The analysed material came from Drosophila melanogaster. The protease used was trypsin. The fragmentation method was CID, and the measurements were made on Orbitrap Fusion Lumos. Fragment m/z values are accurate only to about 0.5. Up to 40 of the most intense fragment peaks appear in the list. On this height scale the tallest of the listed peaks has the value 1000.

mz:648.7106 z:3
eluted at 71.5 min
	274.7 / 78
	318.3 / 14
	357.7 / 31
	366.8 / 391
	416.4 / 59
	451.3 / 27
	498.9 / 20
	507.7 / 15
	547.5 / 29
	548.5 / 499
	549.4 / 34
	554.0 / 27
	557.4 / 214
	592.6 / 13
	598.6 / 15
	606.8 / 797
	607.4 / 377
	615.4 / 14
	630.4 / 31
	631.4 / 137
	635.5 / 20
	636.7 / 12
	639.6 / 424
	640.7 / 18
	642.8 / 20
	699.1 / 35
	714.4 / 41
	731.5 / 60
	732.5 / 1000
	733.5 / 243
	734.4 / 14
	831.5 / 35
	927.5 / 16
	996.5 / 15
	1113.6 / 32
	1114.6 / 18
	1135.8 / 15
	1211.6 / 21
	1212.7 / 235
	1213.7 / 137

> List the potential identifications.
[TMTpro]-IMNTYSVVPSPK[TMTpro], 95%

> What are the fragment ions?
y2++ = 274.7, y4++ = 366.8, y5++ = 416.4, y1 = 451.3, y2 = 548.5, b7++ = 557.4, b8++ = 606.8, y4-H2O = 714.4, y4 = 732.5, y4 13C = 733.5, y5 = 831.5, b5 = 927.5, b7 = 1113.6, b7 13C = 1114.6, b8 = 1212.7, b8 13C = 1213.7

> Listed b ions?
b5, b7 and b8.